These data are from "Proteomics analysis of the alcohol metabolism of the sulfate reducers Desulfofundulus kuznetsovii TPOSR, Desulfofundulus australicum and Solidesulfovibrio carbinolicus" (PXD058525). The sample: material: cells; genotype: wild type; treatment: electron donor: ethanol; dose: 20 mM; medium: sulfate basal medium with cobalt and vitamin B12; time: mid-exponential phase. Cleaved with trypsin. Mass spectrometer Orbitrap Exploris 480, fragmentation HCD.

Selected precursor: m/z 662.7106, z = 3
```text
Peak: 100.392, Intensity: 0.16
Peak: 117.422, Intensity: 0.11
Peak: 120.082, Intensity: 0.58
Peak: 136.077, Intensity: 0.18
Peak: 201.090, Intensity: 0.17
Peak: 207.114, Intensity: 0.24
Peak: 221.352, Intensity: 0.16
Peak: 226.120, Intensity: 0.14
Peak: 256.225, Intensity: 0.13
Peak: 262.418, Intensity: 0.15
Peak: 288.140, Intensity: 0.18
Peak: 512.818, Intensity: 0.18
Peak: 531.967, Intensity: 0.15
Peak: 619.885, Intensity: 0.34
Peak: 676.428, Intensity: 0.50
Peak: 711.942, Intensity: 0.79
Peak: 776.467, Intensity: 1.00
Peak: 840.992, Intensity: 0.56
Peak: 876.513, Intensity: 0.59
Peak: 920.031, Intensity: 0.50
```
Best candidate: FSAEEALTLGIVDRIVPR
Reliability: 0.90
Theoretical neutral mass: 1985.0946 Da
Share of listed intensity explained: 80%
Source protein: Enoyl-CoA hydratase/isomerase family protein (C3Y92_15150, A0A4P6HMN6)
Residues: 179-196
Measured neutral mass: 1985.110 Da
Peak annotations:
```text
Peak: 100.392, Intensity: 0.16 [n/a]
Peak: 117.422, Intensity: 0.11 [n/a]
Peak: 120.082, Intensity: 0.58 [immonium F]
Peak: 136.077, Intensity: 0.18 [n/a]
Peak: 201.090, Intensity: 0.17 [n/a]
Peak: 207.114, Intensity: 0.24 [a2]
Peak: 221.352, Intensity: 0.16 [n/a]
Peak: 226.120, Intensity: 0.14 [n/a]
Peak: 256.225, Intensity: 0.13 [n/a]
Peak: 262.418, Intensity: 0.15 [n/a]
Peak: 288.140, Intensity: 0.18 [b3-H2O]
Peak: 512.818, Intensity: 0.18 [y9++]
Peak: 531.967, Intensity: 0.15 [n/a]
Peak: 619.885, Intensity: 0.34 [y11++]
Peak: 676.428, Intensity: 0.50 [y12++]
Peak: 711.942, Intensity: 0.79 [y13++]
Peak: 776.467, Intensity: 1.00 [y14++]
Peak: 840.992, Intensity: 0.56 [y15++]
Peak: 876.513, Intensity: 0.59 [y16++]
Peak: 920.031, Intensity: 0.50 [y17++]
```